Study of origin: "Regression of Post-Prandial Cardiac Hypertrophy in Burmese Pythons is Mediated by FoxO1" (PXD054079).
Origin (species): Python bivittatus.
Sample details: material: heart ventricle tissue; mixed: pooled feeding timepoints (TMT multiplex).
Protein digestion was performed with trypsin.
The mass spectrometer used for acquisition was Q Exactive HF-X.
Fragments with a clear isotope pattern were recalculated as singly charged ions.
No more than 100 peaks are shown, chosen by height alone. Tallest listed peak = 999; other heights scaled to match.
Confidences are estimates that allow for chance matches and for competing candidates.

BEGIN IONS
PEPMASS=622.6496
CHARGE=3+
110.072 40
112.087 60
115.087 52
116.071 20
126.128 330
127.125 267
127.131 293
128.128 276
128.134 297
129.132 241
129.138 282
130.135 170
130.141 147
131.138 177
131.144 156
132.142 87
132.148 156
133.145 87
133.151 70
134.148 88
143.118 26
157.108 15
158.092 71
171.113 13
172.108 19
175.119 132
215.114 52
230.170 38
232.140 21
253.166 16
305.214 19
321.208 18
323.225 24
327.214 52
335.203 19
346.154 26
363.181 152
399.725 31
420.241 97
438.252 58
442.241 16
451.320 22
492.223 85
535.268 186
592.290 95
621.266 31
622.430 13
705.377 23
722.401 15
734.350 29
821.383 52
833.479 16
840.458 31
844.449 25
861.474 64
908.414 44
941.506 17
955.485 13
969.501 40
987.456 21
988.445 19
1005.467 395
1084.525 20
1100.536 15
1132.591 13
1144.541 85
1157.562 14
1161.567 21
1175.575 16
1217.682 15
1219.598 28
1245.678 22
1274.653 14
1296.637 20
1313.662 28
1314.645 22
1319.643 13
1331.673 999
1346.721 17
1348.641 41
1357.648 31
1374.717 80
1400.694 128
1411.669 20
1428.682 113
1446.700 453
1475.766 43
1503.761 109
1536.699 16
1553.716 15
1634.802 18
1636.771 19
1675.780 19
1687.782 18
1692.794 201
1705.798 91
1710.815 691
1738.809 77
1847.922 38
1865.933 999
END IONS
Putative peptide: (tmtpro)-DN(deam)GIRPSSLEEMGR
Confidence: 99%
Monoisotopic mass: 1864.9274 Da; Mass error: -0.2 ppm; Explained intensity: 80%; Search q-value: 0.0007; Protein's organism: Python bivittatus; Order taken from the database: none
Fragment annotation: 112.087 -> R-NH3 immonium; 126.128 -> reporter ion; 127.125 -> reporter ion; 127.131 -> reporter ion; 128.128 -> reporter ion; 128.134 -> reporter ion; 129.132 -> reporter ion; 129.138 -> reporter ion; 130.135 -> reporter ion; 130.141 -> reporter ion; 131.138 -> reporter ion; 131.144 -> reporter ion; 132.142 -> reporter ion; 132.148 -> reporter ion; 133.145 -> reporter ion; 133.151 -> reporter ion; 134.148 -> reporter ion; 143.118 -> internal GI-CO; 157.108 -> y1-H2O; 158.092 -> y1-NH3; 171.113 -> internal GI; 175.119 -> y1; 215.114 -> y2-NH3; 232.140 -> y2; 305.214 -> cleaved tag; 327.214 -> internal GIR; 346.154 -> y3-NH3; 363.181 -> y3; 420.241 -> b1; 442.241 -> internal N(deam)GIR; 492.223 -> y4; 535.268 -> b2; 592.290 -> b3; 705.377 -> b4; 734.350 -> y6; 821.383 -> y7; 833.479 -> a5; 844.449 -> b5-NH3; 861.474 -> b5; 908.414 -> y8; 941.506 -> b6-NH3; 987.456 -> y9-H2O; 988.445 -> y9-NH3; 1005.467 -> y9; 1132.591 -> b8; 1144.541 -> y10-NH3; 1161.567 -> y10; 1217.682 -> a9; 1245.678 -> b9; 1274.653 -> y11; 1313.662 -> y12-H2O; 1314.645 -> y12-NH3; 1331.673 -> y12; 1346.721 -> a10; 1374.717 -> b10; 1428.682 -> y13-H2O; 1446.700 -> y13; 1475.766 -> a11; 1503.761 -> b11; 1634.802 -> b12; 1865.933 -> precursor